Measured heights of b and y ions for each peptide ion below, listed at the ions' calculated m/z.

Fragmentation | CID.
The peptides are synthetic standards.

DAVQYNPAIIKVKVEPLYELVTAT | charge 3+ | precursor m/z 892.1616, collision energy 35
286.140 8 b3
414.198 5 b4
577.262 8 b5
656.867 3 b12 2+
691.305 8 b6
720.914 5 b13 2+
770.448 8 b14 2+
788.357 5 b7
795.461 57 y14 2+
796.409 5 y7
834.970 22 b15 2+
852.003 14 y15 2+
859.394 16 b8
883.496 8 b16 2+
940.038 5 b17 2+
972.479 8 b9
992.590 5 y18 2+
1006.546 3 y9
1021.570 11 b18 2+
1049.612 14 y19 2+
1085.563 30 b10
1131.143 30 y20 2+
1135.588 5 y10
1142.633 32 b20 2+
1192.167 100 b21 2+
1195.172 27 y21 2+
1242.691 32 b22 2+
1278.210 3 b23 2+
1312.726 14 b12

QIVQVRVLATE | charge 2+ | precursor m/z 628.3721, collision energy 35
242.150 10 b2
249.108 34 y2
320.145 24 y3
341.218 7 b3
412.261 7 b7 2+
433.229 10 y4
458.267 10 y8 2+
468.803 7 b8 2+
469.277 10 b4
504.322 24 b9 2+
507.801 10 y9 2+
532.298 17 y5
554.846 100 b10 2+
564.343 17 y10 2+
568.345 17 b5
688.399 41 y6
724.446 10 b6
787.467 24 y7
823.515 14 b7
915.526 24 y8
936.599 76 b8
1007.636 38 b9
1014.594 45 y9
1108.684 24 b10

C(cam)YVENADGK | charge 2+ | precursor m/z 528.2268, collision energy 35
204.134 11 y2
319.161 6 y3
324.101 32 b2
366.680 3 y7 2+
390.198 5 y4
423.170 30 b3
504.241 17 y5
552.212 6 b4
633.284 54 y6
666.255 2 b5
732.352 100 y7
737.292 3 b6
852.319 13 b7
895.416 4 y8